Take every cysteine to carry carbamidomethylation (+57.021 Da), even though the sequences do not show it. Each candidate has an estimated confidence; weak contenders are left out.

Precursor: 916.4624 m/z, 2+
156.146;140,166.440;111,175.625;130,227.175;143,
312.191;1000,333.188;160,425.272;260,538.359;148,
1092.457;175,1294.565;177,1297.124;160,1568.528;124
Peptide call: [+42.0106]-VLGILAMIDEGETDWK
Posterior probability: 40%
Other possibilities: -
Precursor neutral mass: 1830.910 Da
Identified fragments: b3 (312.19), b4 (425.27), y11 (1294.57), y2 (333.19), b5 (538.36), a2 (227.18)

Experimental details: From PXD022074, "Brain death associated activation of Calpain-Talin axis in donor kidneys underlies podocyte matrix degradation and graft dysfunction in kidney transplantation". The biological material was derived from Homo sapiens. Sample conditions: run type: fraction series; material: kidney cortex biopsy, pooled; fraction: gel slice 17. The enzyme used for digestion was trypsin. The instrument was Q Exactive HF.